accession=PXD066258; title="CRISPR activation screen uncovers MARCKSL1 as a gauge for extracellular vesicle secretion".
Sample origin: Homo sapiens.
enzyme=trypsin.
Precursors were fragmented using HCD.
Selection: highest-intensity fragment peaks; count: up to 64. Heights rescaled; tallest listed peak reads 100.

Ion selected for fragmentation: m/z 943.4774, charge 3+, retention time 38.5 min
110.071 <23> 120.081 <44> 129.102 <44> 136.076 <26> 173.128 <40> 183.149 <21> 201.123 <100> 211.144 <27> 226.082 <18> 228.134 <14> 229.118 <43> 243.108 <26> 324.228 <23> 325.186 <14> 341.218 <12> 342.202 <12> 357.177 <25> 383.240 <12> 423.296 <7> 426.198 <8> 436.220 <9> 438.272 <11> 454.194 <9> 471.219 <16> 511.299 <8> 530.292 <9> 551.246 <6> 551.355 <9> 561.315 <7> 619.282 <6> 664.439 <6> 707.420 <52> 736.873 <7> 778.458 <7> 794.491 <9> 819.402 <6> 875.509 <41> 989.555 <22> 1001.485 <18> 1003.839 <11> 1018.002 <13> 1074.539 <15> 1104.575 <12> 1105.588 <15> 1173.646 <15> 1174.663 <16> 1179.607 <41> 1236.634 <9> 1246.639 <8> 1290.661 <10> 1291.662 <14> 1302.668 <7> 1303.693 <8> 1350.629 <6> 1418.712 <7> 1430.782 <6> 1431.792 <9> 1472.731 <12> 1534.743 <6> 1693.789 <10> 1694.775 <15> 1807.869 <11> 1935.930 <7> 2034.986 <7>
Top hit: DLQNPIIVQLC[Carbamidomethyl]DQ[Deamidated]WDNPAPVQHVK (prob. 65%); else DLQNPIIVQ[Deamidated]LC[Carbamidomethyl]DQWDNPAPVQHVK (prob. 25%)
The doubt is over which residue is modified.
From protein: Structural maintenance of chromosomes flexible hinge domain-containing protein 1 (SMCHD1, A6NHR9)
Identified fragments, taking the likeliest candidate: 383.24 y3, 511.30 y4, 707.42 y6, 778.46 y7, 875.51 y8, 989.56 y9, 1104.58 y10, 1290.66 y11, 1534.74 y13, 1694.78 y14, 1807.87 y15, 1935.93 y16, 2034.99 y17, 1018.00 y17 2+, 1074.54 y18 2+, 1179.61 y20 2+, 1236.63 y21 2+, 229.12 b2, 357.18 b3, 471.22 b4, 129.10 y1-H2O, 1291.66 y22-H2O 2+, 454.19 b4-NH3, 551.25 b5-NH3, 201.12 a2, 183.15 internal PI-CO, 211.14 internal PI, 228.13 internal VQ, 243.11 internal QN, 324.23 internal PII, 325.19 internal NPI, 341.22 internal IVQ, 423.30 internal PIIV, 438.27 internal NPII, 551.36 internal PIIVQ, 561.32 internal PVQHV, 664.44 internal PIIVQL, 110.07 imm(H), 1105.59 y10 iso1